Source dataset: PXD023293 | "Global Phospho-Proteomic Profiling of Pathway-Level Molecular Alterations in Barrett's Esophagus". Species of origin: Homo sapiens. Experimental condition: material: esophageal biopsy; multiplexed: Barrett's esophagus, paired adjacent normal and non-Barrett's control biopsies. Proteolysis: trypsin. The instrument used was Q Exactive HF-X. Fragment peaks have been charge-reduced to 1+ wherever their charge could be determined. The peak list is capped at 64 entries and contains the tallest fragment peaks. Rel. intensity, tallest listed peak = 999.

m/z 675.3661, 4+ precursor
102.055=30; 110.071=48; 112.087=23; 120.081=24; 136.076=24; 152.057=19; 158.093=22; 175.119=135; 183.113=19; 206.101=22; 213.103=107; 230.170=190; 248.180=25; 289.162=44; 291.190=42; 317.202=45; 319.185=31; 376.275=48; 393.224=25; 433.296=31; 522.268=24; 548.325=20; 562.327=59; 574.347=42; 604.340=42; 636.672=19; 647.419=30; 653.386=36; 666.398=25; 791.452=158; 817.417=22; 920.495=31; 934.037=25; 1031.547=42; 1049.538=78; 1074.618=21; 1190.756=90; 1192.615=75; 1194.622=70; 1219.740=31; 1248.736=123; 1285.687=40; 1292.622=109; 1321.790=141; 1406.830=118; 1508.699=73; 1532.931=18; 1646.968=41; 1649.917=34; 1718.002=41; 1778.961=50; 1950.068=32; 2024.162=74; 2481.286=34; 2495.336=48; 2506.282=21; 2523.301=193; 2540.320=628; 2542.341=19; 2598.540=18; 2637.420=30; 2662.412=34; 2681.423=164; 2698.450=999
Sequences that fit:
* (+229.16)-K(+229.16)MK(+229.16)DTDNEEEIREAFR | 0.99
Chemical formula: C107[13C]12H195N28[15N]3O37S
Calculated mass: 2697.4364 Da
Explained intensity: 45%
Cleavages seen: 8 of 15
Protein match: Calmodulin-like protein 3 (CALML3, P27482)
Residues: 76-91
Organism: Homo sapiens
Order taken from the database: K1-D4, T5-D6, N7-E8, I11-R12, A14-F15
Annotation: imm. E (102.055), imm. R-17 (112.087), imm. F (120.081), y1-17 (158.093), y1 (175.119), tag ion (230.170), y3 (393.224), y4 (522.268), b10^3 (636.672), y6 (791.452), y7 (920.495), y8 (1049.538), b4 (1190.756), y10 (1292.622), b6 (1406.830), y12 (1508.699), b8 (1649.917), b9 (1778.961), precursor (2698.450)